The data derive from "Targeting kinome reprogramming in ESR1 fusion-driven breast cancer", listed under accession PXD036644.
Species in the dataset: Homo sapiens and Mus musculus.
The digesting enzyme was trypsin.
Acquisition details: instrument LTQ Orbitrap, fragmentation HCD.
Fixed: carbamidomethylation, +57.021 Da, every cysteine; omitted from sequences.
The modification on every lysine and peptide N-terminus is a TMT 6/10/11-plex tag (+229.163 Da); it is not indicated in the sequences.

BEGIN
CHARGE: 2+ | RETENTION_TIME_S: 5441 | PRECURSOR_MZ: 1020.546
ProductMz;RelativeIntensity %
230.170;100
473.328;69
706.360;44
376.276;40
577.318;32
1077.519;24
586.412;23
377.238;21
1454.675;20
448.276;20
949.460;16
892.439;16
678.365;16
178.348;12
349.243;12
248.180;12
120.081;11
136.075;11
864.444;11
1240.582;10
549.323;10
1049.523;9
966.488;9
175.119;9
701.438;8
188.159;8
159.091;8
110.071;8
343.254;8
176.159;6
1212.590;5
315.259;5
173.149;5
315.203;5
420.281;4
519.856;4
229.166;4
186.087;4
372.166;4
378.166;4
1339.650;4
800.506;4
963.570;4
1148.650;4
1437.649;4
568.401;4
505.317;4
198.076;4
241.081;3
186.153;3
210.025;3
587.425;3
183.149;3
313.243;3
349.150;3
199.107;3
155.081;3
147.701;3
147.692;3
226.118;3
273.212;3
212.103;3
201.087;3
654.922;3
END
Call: FAEEWGQYVDLPK [almost certain, 99%]
Modifications: only the fixed ones | Chemical formula: C91[13C]8H144N18[15N]2O26 | Theoretical neutral mass: 2039.0770 Da | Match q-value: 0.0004 | Neutral mass: 2039.077 Da | Residues the ladder does not order: none
Annotated peaks: {"376.276": "y1", "473.328": "y2", "586.412": "y3", "701.438": "y4", "800.506": "y5", "963.570": "y6", "1148.650": "y8", "377.238": "b1", "448.276": "b2", "577.318": "b3", "706.360": "b4", "892.439": "b5", "949.460": "b6", "1077.519": "b7", "1240.582": "b8", "1339.650": "b9", "1454.675": "b10", "568.401": "y3-H2O", "1437.649": "b10-NH3", "349.243": "a1", "420.281": "a2", "549.323": "a3", "678.365": "a4", "864.444": "a5", "1049.523": "a7", "1212.590": "a8", "186.087": "GQ internal", "201.087": "AE internal", "349.150": "GQY internal", "372.166": "WGQ internal", "378.166": "YVD internal", "120.081": "immonium F", "136.075": "immonium Y", "159.091": "immonium W", "230.170": "whole tag"}